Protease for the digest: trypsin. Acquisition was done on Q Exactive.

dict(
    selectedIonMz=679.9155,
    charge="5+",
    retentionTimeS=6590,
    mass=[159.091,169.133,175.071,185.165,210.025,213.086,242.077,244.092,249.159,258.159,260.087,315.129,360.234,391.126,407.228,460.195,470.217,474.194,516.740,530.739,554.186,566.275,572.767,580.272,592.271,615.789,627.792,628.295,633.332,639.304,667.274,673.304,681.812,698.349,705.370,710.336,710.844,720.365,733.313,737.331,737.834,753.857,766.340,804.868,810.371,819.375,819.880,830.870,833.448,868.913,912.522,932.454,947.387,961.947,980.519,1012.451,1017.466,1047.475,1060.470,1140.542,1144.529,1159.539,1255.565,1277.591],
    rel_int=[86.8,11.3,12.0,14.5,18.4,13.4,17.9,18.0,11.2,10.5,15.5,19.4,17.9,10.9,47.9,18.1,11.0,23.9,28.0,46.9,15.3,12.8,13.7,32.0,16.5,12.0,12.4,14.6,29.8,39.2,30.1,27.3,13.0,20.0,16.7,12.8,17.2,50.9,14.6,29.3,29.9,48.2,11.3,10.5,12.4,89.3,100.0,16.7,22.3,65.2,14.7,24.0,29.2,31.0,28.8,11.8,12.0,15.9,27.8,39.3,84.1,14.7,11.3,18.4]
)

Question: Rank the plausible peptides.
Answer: MKHEC[+57.0215]GGFLVADQWVMSAAHC[+57.0215]FLSGSEGRK
Posterior probability: 99%

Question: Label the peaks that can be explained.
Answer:
imm(W): 159.091
internal DQ: 244.092
internal ADQ: 315.129
y3: 360.234
b8²⁺: 474.194
b9²⁺: 530.739
b10²⁺: 580.272
b11²⁺: 615.789
y6: 633.332
y11²⁺: 639.304
b12²⁺: 673.304
y13²⁺: 710.336
y13²⁺ 13C: 710.844
y7: 720.365
b13²⁺: 737.331
b13²⁺ 13C: 737.834
y14²⁺: 753.857
y15-H2O²⁺: 810.371
y15²⁺: 819.375
y15²⁺ 13C: 819.880
y8: 833.448
y16²⁺: 868.913
b8: 947.387
y17²⁺: 961.947
y9: 980.519
y18-NH3²⁺: 1017.466
b9: 1060.470
y10: 1140.542
b10: 1159.539
y11: 1277.591

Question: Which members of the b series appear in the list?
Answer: b8, b9, b10, b11, b12 and b13.

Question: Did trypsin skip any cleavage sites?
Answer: The enzyme failed to cut after K2 and R29, giving a count of 2.